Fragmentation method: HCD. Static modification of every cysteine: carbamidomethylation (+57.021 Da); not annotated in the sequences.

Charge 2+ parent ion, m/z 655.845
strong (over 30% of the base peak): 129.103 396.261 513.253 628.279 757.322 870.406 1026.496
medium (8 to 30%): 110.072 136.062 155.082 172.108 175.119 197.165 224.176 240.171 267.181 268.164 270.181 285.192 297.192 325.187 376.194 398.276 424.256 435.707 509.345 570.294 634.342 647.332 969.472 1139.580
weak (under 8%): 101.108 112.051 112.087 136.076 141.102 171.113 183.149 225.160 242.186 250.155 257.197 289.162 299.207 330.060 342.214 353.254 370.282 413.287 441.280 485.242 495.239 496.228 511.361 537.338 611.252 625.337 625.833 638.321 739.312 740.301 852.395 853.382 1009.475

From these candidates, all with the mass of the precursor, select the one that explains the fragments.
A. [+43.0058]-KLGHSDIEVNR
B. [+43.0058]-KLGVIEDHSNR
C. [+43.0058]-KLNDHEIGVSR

The answer is B, [+43.0058]-KLGVIEDHSNR.

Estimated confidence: very strong
Peak labels:
m/z 513.253: y4
m/z 870.406: y7
m/z 1026.496: y9
m/z 757.322: y6
m/z 628.279: y5
m/z 647.332: parent-NH3 2+
m/z 1139.580: y10
m/z 424.256: b4-NH3
m/z 175.119: y1
m/z 969.472: y8
m/z 376.194: y3
m/z 325.187: b3-NH3
m/z 570.294: y10 2+
m/z 270.181: int(LGV)
m/z 267.181: b2-H2O
m/z 285.192: b2
m/z 435.707: y7 2+
m/z 268.164: b2-NH3
m/z 172.108: b1
m/z 110.072: H immonium
m/z 853.382: y7-NH3
m/z 739.312: y6-H2O
m/z 342.214: b3
m/z 257.197: a2
m/z 1009.475: y9-NH3
m/z 496.228: y4-NH3
m/z 852.395: y7-H2O
m/z 740.301: y6-NH3
m/z 289.162: y2
m/z 537.338: b5-NH3
m/z 441.280: b4
m/z 495.239: y4-H2O
m/z 485.242: y8 2+
m/z 171.113: int(LG)
m/z 112.087: R-NH3 immonium
m/z 101.108: K immonium
m/z 413.287: a4
m/z 611.252: y5-NH3